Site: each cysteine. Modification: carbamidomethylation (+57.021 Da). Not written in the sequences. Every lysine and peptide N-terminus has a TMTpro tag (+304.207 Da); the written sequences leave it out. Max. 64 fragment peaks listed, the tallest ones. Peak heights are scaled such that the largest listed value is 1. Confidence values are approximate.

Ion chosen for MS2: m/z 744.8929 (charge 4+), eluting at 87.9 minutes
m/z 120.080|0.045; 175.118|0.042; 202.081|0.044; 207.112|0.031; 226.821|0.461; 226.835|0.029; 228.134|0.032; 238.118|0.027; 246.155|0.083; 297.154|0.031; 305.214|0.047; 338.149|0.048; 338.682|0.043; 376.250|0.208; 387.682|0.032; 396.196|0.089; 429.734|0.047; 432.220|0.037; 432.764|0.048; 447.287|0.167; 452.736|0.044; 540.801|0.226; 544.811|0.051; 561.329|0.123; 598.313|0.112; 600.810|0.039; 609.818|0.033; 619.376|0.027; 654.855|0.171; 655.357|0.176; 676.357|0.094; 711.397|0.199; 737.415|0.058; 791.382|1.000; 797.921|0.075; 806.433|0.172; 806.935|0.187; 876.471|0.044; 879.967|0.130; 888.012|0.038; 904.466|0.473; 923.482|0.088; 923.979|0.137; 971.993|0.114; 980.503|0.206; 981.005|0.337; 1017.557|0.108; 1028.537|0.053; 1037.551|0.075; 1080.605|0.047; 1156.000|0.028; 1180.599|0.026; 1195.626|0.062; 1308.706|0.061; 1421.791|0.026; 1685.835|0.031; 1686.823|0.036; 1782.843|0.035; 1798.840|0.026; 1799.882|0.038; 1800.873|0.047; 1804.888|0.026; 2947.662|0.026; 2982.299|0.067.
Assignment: AANDDLLNSFW(+3.99)LLDSEKGEAR (prob. 90%)
Modified residues: oxidation to kynurenine on W11
Elemental formula: C118[13C]14H208N30[15N]4O43
Matched intensity: 77%
Bonds covered: 18 of 20
Assignments: 791.382: b5 | 904.466: b6 | 981.005: y14^2+ 13C | 540.801: y7^2+ | 376.250: b1 | 980.503: y14^2+ | 711.397: y10^2+ | 806.935: y11^2+ 13C | 655.357: y9^2+ 13C | 806.433: y11^2+ | 654.855: y9^2+ | 447.287: b2 | 923.979: y13^2+ 13C | 879.967: y12^2+ | 561.329: b3 | 971.993: y14-NH3^2+ | 598.313: y8^2+ | 1017.557: b7 | 676.357: b4 | 923.482: y13^2+ | 246.155: y2 | 797.921: y11-NH3^2+ | 1195.626: y8 | 1308.706: y9 | 1028.537: y15-NH3^2+ | 432.764: y5^2+ | 338.149: FW(+3.99) internal | 305.214: whole tag | 120.080: imm F | 876.471: a6 | 202.081: NS internal | 175.118: y1 | 432.220: y4 | 228.134: LN internal | 619.376: EKG internal | 1421.791: y10

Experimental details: The protease here was trypsin. Acquired on Orbitrap Fusion Lumos.